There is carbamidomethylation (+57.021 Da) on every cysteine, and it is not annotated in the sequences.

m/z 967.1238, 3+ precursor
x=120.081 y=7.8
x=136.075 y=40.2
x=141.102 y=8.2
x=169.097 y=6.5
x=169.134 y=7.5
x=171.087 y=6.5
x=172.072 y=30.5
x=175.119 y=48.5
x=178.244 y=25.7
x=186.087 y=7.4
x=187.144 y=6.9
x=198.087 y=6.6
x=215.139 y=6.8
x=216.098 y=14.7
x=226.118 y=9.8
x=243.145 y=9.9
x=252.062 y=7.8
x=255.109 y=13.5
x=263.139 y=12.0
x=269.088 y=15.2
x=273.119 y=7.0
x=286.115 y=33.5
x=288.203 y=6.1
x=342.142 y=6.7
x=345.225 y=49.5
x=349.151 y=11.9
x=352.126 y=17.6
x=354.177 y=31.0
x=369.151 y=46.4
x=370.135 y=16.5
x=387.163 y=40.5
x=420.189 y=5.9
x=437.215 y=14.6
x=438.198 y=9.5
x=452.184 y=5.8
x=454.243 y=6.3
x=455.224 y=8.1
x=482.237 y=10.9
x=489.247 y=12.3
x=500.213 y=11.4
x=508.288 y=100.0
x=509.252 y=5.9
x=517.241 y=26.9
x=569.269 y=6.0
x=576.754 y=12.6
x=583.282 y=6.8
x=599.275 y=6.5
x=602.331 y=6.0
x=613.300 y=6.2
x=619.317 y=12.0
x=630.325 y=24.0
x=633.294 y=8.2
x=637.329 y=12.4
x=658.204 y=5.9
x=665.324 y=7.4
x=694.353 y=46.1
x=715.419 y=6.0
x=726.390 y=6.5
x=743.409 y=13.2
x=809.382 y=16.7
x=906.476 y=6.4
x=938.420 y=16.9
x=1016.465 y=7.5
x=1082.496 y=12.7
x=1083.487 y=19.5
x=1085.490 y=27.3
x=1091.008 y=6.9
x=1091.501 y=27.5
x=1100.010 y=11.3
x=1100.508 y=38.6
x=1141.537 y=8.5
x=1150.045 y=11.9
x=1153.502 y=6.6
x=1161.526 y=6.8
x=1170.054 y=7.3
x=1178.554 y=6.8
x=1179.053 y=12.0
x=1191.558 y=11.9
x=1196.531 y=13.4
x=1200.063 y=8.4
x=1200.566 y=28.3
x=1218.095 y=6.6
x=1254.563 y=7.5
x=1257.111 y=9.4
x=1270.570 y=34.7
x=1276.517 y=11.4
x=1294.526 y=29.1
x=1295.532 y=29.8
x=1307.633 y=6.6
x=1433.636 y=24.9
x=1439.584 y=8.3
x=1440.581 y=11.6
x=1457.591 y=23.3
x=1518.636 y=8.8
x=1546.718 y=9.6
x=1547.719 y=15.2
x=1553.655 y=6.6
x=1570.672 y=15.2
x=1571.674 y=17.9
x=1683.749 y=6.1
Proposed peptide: NGNTITVPAGQYILYGKFDDGEYGIR + a calcium ion in place of two protons (+37.947 Da) (site open) (90%)
Protein: Lipocalin-like domain-containing protein (CUB97_06975, A0A2M8M9W2)
Protein positions: 107-132
Organism: Prevotella intermedia
Matched peaks:
m/z 175.12: y1
m/z 288.20: y2
m/z 345.23: y3
m/z 508.29: y4
m/z 637.33: y5
m/z 694.35: y6
m/z 809.38: y7
m/z 1294.53: y11
m/z 1457.59: y12
m/z 1570.67: y13
m/z 1683.75: y14
m/z 1016.47: y17^2
m/z 1100.51: y19^2
m/z 1150.05: y20^2
m/z 1200.57: y21^2
m/z 1257.11: y22^2
m/z 1307.63: y23^2
m/z 172.07: b2
m/z 286.12: b3
m/z 387.16: b4
m/z 1196.53: b22^2
m/z 619.32: y5-H2O
m/z 1276.52: y11-H2O
m/z 1439.58: y12-H2O
m/z 1440.58: y12-NH3
m/z 1553.66: y13-NH3
m/z 1091.50: y19-H2O^2
m/z 1141.54: y20-NH3^2
m/z 1191.56: y21-H2O^2
m/z 269.09: b3-NH3
m/z 369.15: b4-H2O
m/z 370.14: b4-NH3
m/z 482.24: b5-H2O
m/z 583.28: b6-H2O
m/z 141.10: int PA-CO
m/z 169.10: int PA
m/z 186.09: int GQ
m/z 187.14: int TI-CO
m/z 198.09: int NT-H2O
m/z 215.14: int TI
m/z 216.10: int NT
m/z 226.12: int PAG
m/z 255.11: int GNT-H2O
m/z 273.12: int GNT
m/z 349.15: int GQY
m/z 354.18: int PAGQ
m/z 420.19: int AGQY
m/z 517.24: int PAGQY
m/z 630.33: int PAGQYI
m/z 120.08: imm(F)
m/z 136.08: imm(Y)
m/z 1295.53: y11 M+1
m/z 1571.67: y13 M+1

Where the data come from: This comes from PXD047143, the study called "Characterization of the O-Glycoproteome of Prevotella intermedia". Sampled organism(s): Prevotella intermedia ATCC 25611 = DSM 20706. Digest: trypsin. Instrument: Orbitrap Fusion Lumos.